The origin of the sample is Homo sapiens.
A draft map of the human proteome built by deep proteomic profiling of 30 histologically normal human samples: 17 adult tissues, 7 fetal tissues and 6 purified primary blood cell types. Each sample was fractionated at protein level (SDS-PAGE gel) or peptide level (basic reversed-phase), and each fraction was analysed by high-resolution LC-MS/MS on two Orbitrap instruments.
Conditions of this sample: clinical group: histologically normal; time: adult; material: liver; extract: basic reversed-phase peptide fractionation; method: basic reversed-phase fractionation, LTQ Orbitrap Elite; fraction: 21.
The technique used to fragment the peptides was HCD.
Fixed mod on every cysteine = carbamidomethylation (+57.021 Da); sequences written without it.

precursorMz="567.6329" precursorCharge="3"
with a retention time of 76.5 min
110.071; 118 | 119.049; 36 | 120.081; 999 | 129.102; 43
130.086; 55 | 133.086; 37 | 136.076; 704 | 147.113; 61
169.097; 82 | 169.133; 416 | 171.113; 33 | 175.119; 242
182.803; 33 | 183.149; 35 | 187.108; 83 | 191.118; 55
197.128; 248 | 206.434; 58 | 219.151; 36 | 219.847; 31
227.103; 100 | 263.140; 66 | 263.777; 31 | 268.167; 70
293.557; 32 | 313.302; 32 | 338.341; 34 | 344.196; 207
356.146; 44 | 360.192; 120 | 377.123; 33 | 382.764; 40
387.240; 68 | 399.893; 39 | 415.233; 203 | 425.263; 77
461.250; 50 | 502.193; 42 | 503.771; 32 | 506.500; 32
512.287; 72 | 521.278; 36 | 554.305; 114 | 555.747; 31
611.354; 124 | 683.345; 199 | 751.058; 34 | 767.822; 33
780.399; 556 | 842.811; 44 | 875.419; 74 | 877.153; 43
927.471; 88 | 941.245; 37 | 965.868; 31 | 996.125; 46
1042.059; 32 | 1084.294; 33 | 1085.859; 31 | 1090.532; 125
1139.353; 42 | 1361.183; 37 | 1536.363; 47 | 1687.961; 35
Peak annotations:
- 120.08: immonium F
- 136.08: immonium Y
- 780.40: y6
- 169.13: a2
- 197.13: b2
- 175.12: y1
- 344.20: b3
- 415.23: b4
- 683.35: y5
- 1090.53: y8
- 611.35: b6
- 360.19: int(PVY)
- 110.07: immonium H
- 554.31: y4
- 227.10: int(PE)
- 927.47: y7
- 169.10: int(AP)
- 425.26: y3
- 512.29: b5
- 268.17: int(APV)
- 387.24: a4
- 263.14: int(VY)
- 356.15: int(PEE)
Putative IDs:
1. PVFAPVYFPEELHR: 0.99
Mods: none
Formula: C83H117N19O20
Theoretical neutral mass: 1699.8722 Da
Error: +2.7 ppm
Matched intensity: 75%
Source protein: Heme oxygenase 1 (HMOX1, P09601)
Taxon: Homo sapiens
Observed mass: 1699.877 Da